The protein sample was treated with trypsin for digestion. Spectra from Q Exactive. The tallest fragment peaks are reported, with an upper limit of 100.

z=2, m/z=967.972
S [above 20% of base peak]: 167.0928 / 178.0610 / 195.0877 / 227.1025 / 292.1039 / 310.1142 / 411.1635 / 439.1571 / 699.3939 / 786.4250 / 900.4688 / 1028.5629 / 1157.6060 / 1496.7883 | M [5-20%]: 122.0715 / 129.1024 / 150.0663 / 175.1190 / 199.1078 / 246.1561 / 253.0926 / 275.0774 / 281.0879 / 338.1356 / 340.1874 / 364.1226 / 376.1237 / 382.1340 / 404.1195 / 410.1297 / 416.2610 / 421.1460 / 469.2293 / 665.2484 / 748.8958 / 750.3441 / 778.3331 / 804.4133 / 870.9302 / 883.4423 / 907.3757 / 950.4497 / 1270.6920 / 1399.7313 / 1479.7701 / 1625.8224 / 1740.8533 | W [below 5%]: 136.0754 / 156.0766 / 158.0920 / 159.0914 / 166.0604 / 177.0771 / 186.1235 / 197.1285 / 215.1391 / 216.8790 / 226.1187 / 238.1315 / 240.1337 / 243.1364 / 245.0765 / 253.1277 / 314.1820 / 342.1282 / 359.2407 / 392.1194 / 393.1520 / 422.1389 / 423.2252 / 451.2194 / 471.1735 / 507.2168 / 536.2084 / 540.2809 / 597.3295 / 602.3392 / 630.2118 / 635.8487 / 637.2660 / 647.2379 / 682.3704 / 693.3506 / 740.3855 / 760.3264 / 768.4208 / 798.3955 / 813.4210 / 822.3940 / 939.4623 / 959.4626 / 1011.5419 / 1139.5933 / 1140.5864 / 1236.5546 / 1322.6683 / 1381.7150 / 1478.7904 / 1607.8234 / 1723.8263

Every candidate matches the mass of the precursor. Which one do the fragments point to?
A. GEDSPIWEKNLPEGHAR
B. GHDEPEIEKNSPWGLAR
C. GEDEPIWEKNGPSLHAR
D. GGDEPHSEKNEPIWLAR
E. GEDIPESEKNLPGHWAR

(B)
The b and y ion matches total 3 for A, 28 for B, 3 for C, 6 for D and 3 for E.

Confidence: high
Labelled peaks: 175.1190 -> y(1) | 246.1561 -> y(2) | 359.2407 -> y(3) | 416.2610 -> y(4) | 602.3392 -> y(5) | 699.3939 -> y(6) | 786.4250 -> y(7) | 900.4688 -> y(8) | 1028.5629 -> y(9) | 1157.6060 -> y(10) | 1270.6920 -> y(11) | 635.8487 -> y(11)(2+) | 1399.7313 -> y(12) | 1496.7883 -> y(13) | 748.8958 -> y(13)(2+) | 1625.8224 -> y(14) | 813.4210 -> y(14)(2+) | 1740.8533 -> y(15) | 870.9302 -> y(15)(2+) | 939.4623 -> y(16)(2+) | 195.0877 -> b(2) | 310.1142 -> b(3) | 439.1571 -> b(4) | 536.2084 -> b(5) | 665.2484 -> b(6) | 778.3331 -> b(7) | 907.3757 -> b(8) | 1236.5546 -> b(11) | 158.0920 -> y(1)-NH3 | 682.3704 -> y(6)-NH3 | 768.4208 -> y(7)-H2O | 883.4423 -> y(8)-NH3 | 1011.5419 -> y(9)-NH3 | 1139.5933 -> y(10)-H2O | 1140.5864 -> y(10)-NH3 | 1381.7150 -> y(12)-H2O | 1479.7701 -> y(13)-NH3 | 740.3855 -> y(13)-NH3(2+) | 1607.8234 -> y(14)-H2O | 804.4133 -> y(14)-H2O(2+) | 1723.8263 -> y(15)-NH3 | 177.0771 -> b(2)-H2O | 292.1039 -> b(3)-H2O | 421.1460 -> b(4)-H2O | 647.2379 -> b(6)-H2O | 760.3264 -> b(7)-H2O | 167.0928 -> a(2) | 411.1635 -> a(4) | 750.3441 -> a(7) | 959.4626 -> precursor-NH3(2+) | 199.1078 -> internal EP-CO | 227.1025 -> internal EP | 245.0765 -> internal DE | 253.0926 -> internal HD | 340.1874 -> internal PEI | 342.1282 -> internal DEP | 364.1226 -> internal HDE-H2O | 382.1340 -> internal HDE | 469.2293 -> internal EPEI | 471.1735 -> internal DEPE | 159.0914 -> W immonium